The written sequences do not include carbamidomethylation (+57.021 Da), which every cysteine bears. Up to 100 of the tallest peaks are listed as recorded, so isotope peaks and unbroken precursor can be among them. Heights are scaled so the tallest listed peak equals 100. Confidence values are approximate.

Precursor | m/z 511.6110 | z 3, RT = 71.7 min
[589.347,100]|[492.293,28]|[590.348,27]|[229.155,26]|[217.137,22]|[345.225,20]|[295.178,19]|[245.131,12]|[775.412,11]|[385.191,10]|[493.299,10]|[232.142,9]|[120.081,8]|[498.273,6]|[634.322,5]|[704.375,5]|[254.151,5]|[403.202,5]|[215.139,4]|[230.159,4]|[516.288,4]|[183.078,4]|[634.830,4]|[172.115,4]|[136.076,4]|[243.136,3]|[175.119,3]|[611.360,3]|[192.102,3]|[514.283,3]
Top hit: MIGTILEADPFLGR
Reliability: 99%
Not ruled out: -
PTMs: none; Elemental formula: C69H113N17O20S; Theoretical neutral mass: 1531.8069 Da; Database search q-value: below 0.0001; Protein match: Large ribosomal subunit assembly factor BipA (bipA, Q578Z6); Protein positions: 205-218; Taxon: Brucella abortus; Measured neutral mass: 1531.811 Da; Order not shown by the fragments: M1-I2, G3-T4, L6-E7
Identified fragments:
  120.081 immonium F
  175.119 y1+
  215.139 internal-TI
  217.137 a2+
  232.142 y2+
  243.136 internal-LE
  245.131 b2+
  295.178 y5++
  345.225 y3+
  385.191 b4-H2O+
  403.202 b4+
  492.293 y4+
  493.299 y4+ M+1
  498.273 b5-H2O+
  516.288 b5+
  589.347 y5+
  590.348 y5+ M+1
  611.360 b6-H2O+
  704.375 y6+
  775.412 y7+

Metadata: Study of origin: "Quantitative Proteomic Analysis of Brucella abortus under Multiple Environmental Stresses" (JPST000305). The specimen is from Brucella abortus. Sample conditions: strain: 104-M; material: cells. Digestion: trypsin. The instrument was Q Exactive.